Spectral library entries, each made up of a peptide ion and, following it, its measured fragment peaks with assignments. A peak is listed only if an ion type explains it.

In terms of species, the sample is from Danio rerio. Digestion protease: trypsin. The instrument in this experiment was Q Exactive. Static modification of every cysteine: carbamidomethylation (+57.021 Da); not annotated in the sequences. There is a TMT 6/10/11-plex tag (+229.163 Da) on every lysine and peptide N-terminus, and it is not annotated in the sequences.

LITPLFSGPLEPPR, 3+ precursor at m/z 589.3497
999.528 11 <y9>
852.457 18 <y8>
834.449 4 <y8-H2O>
767.523 40 <b5>
765.424 13 <y7>
739.524 10 <a5>
708.404 24 <y6>
636.428 6 <b4-H2O>
611.353 14 <y5>
557.387 80 <b3>
539.376 49 <b3-H2O>
498.268 6 <y4>
456.338 42 <b2>
428.343 10 <a2>
369.225 79 <y3>
352.198 34 <y3-NH3>
343.255 44 <b1>
315.259 15 <a1>
272.172 4 <y2>
255.146 16 <y2-NH3>
242.114 5 <SGP internal>
230.171 26 <tag ion>
211.145 11 <PL internal>
183.149 29 <PL-CO internal>
175.119 30 <y1>
120.081 100 <Imm-F>
112.087 4 <Imm-R-NH3>
P(correct): 0.99